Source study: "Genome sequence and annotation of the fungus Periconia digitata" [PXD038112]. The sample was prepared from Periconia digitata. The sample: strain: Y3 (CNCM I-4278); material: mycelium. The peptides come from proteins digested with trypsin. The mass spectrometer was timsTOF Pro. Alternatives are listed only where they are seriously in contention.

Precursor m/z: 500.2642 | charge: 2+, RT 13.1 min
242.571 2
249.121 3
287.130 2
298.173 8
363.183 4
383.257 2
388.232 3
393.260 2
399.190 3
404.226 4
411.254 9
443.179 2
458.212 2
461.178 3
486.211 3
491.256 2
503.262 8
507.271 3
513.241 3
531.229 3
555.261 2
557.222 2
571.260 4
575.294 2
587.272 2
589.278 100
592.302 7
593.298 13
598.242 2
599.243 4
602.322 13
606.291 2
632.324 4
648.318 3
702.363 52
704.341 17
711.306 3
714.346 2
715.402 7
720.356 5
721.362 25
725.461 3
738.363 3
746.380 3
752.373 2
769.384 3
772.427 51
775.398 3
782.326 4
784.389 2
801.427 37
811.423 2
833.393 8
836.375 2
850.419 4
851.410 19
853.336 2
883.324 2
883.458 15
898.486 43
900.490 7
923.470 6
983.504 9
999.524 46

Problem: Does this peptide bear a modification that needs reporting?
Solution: No, none.

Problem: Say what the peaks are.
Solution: {"y3": 363.183, "y5": 589.278, "y6": 702.363, "y7": 801.427, "y8": 898.486, "b3": 298.173, "b4": 411.254, "y5-H2O": 571.260, "y7-NH3": 784.389, "p-H2O++": 491.256, "p": 999.524}

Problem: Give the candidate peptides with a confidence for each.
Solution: TPVIPESEK
Estimated confidence: very high, 99%